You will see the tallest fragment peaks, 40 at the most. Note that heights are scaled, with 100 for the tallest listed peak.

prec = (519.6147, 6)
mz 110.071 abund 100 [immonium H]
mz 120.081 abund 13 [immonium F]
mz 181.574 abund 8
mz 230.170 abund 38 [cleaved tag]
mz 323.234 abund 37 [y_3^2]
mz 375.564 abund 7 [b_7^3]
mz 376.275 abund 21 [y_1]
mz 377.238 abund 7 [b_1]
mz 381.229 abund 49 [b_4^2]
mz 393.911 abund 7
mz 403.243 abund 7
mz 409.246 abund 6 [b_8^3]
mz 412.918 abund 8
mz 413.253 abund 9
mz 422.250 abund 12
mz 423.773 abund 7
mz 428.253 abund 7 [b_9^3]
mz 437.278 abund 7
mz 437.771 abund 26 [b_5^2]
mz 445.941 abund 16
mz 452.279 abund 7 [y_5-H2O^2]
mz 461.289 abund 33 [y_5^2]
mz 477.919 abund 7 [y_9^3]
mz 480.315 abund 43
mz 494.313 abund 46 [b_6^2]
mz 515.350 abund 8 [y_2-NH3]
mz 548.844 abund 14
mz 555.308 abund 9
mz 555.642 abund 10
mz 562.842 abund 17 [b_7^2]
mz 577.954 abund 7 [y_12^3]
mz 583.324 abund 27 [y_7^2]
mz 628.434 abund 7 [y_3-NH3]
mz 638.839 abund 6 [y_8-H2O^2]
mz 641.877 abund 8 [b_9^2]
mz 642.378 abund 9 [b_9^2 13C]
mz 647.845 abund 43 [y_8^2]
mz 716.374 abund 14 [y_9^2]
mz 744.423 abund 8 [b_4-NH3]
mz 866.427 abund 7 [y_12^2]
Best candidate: [+229.1629]-FLRDLIHTGVANDHEEDFELRK[+229.1629]
ID confidence: 99%
Modified residues: a TMT 6/10/11-plex tag on the N-terminus and a TMT 6/10/11-plex tag on K22
Elemental formula: C133[13C]8H220N36[15N]2O41
Error: -2.0 ppm
Intensity explained: 78%
Source protein: Transportin-3 (Tnpo3, Q6P2B1)
Protein positions: 798-819
Organism: Mus musculus
Precursor neutral mass: 3111.645 Da
Residues whose order the peaks leave open: L2-D4, A11-D13, E16-D17, F18-E19, L20-R21

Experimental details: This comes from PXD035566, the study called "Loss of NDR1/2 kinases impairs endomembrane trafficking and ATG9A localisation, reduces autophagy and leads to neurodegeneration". Biological source: Mus musculus. The sample: strain: C57BL/6J background; material: hippocampus; time: postnatal day 20; extract: total proteome (phospho-enrichment flow-through), high-pH reversed-phase fraction; tmt mix: 5 control and 5 Ndr1/2 double knockout hippocampi; fraction: high-pH fraction 4. The digest was prepared with trypsin. Acquisition: HCD on Orbitrap Eclipse.